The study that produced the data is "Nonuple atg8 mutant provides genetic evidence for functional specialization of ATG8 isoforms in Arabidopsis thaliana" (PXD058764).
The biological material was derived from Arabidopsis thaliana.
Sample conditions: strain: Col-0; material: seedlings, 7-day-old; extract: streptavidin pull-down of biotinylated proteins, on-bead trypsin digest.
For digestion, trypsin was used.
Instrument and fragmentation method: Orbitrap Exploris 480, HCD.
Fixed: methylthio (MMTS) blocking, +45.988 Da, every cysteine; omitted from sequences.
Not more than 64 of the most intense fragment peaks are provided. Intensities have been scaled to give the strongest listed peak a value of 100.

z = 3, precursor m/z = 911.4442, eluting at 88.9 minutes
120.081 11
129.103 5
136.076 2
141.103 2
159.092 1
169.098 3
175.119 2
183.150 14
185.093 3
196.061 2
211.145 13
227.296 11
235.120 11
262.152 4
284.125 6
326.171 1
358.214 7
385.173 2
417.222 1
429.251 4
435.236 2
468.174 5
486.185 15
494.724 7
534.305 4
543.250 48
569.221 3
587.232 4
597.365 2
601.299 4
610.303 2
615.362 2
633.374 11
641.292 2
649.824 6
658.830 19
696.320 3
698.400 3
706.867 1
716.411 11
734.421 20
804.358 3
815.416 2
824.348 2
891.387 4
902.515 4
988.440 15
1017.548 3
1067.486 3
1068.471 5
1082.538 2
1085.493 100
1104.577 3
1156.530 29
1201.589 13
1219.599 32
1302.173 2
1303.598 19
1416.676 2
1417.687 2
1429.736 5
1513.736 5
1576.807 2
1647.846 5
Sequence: HPSIVVTPADSDPLFAPPSYYSESR
Probability: 99%
Not ruled out: none found
Formula: C124H182N30O40 | Error: -0.8 ppm | Intensity explained: 92% | Bonds covered: 19 of 24 | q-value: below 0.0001 | Order taken from the database: H1-P2, S3-I4, P8-A9, Y21-E23
Explained peaks: imm(F) = 120.081; imm(Y) = 136.076; internal PA-28 = 141.103; internal PA = 169.098; y1 = 175.119; internal PL-28 = 183.150; internal PS = 185.093; internal PL = 211.145; b2 = 235.120; y2 = 262.152; internal PAD = 284.125; internal DPL = 326.171; internal PLF = 358.214; internal TPAD = 385.173; b4-18 = 417.222; internal PLFA = 429.251; b4 = 435.236; internal PADSD = 486.185; y8^2+ = 494.724; b5 = 534.305; y9^2+ = 543.250; internal PSIVVT = 597.365; b12-18^2+ = 601.299; b12^2+ = 610.303; b6-18 = 615.362; b6 = 633.374; y5 = 641.292; b13-18^2+ = 649.824; b13^2+ = 658.830; b7-18 = 716.411; b7 = 734.421; y6 = 804.358; b16-18^2+ = 815.416; y7 = 891.387; b9 = 902.515; y8 = 988.440; b10 = 1017.548; y9-18 = 1067.486; y9-17 = 1068.471; y9 = 1085.493; b11 = 1104.577; y10 = 1156.530; b12-18 = 1201.589; b12 = 1219.599; y11 = 1303.598; y12 = 1416.676; y12 iso1 = 1417.687; b14 = 1429.736; y13 = 1513.736; b15 = 1576.807; b16 = 1647.846